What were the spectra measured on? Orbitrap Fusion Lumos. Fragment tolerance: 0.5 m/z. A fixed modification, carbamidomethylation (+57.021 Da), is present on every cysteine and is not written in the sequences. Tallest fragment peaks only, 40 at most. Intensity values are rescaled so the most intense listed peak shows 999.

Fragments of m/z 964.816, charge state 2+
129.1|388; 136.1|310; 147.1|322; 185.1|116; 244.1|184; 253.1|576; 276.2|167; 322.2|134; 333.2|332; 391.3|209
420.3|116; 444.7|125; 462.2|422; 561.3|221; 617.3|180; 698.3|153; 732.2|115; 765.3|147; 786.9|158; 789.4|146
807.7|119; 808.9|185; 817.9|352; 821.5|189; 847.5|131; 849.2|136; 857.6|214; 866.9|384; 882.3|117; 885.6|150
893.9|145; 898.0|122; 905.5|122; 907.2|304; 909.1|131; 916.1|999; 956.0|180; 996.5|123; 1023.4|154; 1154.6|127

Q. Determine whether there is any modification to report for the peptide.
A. Yes, specifically phosphorylation on S3, phosphorylation on S4 and phosphorylation on S6.

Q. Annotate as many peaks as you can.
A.
147.1  y1
276.2  y2
333.2  y3
462.2  y4
561.3  y5
789.4  y7
907.2  y14++
253.1  b2
882.3  b6
129.1  y1-H2O
322.2  b3-H3PO4
617.3  b5-H3PO4
916.1  p-H3PO4++
956.0  p-H2O++

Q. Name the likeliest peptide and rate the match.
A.
#1 DHS[Phospho]S[Phospho]QS[Phospho]EEEVVEGEK (99%)